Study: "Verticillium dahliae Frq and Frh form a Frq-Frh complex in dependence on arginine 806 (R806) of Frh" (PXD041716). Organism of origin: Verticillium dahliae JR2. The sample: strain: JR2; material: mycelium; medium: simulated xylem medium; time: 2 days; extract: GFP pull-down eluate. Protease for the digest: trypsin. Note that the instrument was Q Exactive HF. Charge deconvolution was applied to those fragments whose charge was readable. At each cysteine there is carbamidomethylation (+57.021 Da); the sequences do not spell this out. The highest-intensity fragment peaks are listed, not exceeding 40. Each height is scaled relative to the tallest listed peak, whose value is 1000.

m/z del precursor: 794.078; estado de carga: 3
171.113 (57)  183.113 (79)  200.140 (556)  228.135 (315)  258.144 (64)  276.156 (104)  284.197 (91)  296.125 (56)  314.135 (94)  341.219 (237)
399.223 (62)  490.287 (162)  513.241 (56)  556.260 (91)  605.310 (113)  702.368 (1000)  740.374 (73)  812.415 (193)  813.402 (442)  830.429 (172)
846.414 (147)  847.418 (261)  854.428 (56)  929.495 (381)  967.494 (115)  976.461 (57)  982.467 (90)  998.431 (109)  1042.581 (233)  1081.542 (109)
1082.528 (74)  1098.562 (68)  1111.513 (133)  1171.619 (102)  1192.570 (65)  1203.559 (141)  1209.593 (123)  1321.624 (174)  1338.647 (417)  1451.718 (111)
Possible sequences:
- NLLFDHLNNQELVQPDTIEK: 0.99
Theoretical neutral mass: 2379.2070 Da; Intensity explained: 79%; Cleavages seen: 13 of 19; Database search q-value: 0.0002; Neutral mass: 2379.212 Da
Peak identities:
171.113 (57)[none]  183.113 (79)[none]  200.140 (556)[a2]  228.135 (315)[b2]  258.144 (64)[y2-H2O]  276.156 (104)[y2]  284.197 (91)[none]  296.125 (56)[internal PDT-H2O]  314.135 (94)[internal PDT]  341.219 (237)[b3]
399.223 (62)[none]  490.287 (162)[y4]  513.241 (56)[none]  556.260 (91)[internal PDTIE]  605.310 (113)[y5]  702.368 (1000)[y6]  740.374 (73)[b6]  812.415 (193)[y7-H2O]  813.402 (442)[y7-NH3]  830.429 (172)[y7]
846.414 (147)[none]  847.418 (261)[none]  854.428 (56)[none]  929.495 (381)[y8]  967.494 (115)[b8]  976.461 (57)[none]  982.467 (90)[none]  998.431 (109)[none]  1042.581 (233)[y9]  1081.542 (109)[b9]
1082.528 (74)[none]  1098.562 (68)[none]  1111.513 (133)[none]  1171.619 (102)[y10]  1192.570 (65)[b10-NH3]  1203.559 (141)[none]  1209.593 (123)[b10]  1321.624 (174)[b11-NH3]  1338.647 (417)[b11]  1451.718 (111)[b12]